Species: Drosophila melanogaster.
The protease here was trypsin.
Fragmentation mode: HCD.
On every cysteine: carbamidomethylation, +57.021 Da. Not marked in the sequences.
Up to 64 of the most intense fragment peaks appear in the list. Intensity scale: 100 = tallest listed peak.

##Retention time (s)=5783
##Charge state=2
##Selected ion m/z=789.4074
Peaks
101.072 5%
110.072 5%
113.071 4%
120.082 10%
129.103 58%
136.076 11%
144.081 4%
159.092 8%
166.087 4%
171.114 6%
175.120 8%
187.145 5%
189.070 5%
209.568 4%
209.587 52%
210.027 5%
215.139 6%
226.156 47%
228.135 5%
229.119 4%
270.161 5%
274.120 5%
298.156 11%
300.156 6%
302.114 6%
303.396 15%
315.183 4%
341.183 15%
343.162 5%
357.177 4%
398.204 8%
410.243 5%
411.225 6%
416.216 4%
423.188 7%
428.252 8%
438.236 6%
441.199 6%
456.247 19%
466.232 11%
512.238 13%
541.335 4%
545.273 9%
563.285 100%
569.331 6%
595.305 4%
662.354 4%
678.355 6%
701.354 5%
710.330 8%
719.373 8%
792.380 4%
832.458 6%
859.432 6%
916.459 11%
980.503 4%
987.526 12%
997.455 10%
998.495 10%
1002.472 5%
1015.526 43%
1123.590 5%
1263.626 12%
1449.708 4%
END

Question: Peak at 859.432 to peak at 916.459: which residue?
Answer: The distance between the peaks is 57.027, which fits the residue mass of glycine (G), 57.021.

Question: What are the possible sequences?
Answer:
1. KWSNTELGVPKDGF (prob. 99%)

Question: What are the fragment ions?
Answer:
120.082,imm. F
159.092,imm. W
166.087,y1
298.156,b2-NH3
300.156,int. ELG
315.183,b2
341.183,int. PKD
398.204,int. PKDG
466.232,y4
545.273,y5-H2O
563.285,y5
662.354,y6
678.355,b12++
719.373,y7
832.458,y8
859.432,b7
916.459,b8
987.526,a9
998.495,b9-NH3
1015.526,b9
1263.626,y12
1449.708,y13

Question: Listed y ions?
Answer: y1, y4, y5, y6, y7, y8, y12 and y13.